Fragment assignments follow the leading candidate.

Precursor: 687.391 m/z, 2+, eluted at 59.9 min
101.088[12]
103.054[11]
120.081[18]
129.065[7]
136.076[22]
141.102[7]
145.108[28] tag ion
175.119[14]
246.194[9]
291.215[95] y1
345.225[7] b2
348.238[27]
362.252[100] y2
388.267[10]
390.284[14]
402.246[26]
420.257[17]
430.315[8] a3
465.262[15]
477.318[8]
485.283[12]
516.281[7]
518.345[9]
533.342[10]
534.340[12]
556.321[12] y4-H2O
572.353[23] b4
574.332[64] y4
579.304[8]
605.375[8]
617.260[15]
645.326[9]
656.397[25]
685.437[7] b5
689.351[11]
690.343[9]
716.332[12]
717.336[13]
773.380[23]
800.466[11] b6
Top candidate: [iTRAQ4plex]-LSLNIDPDAK[iTRAQ4plex] (0.99)
PTMs: an iTRAQ 4-plex tag on the N-terminus and an iTRAQ 4-plex tag on K10
Matched intensity: 47%
Cleavages seen: 6 of 9
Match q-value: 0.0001
From protein: Endoplasmin (HSP90B1, P14625)
Location: 745-754
Taxon: Homo sapiens

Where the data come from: Taxonomy: Homo sapiens. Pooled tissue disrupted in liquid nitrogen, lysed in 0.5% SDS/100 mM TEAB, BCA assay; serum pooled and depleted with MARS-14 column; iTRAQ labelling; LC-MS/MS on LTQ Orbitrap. The sample: material: brain vessel tissue; groups in itraq mix: control and three intracranial aneurysm subgroups (pooled). The digestion used trypsin. How were the spectra acquired? On LTQ Orbitrap, using HCD.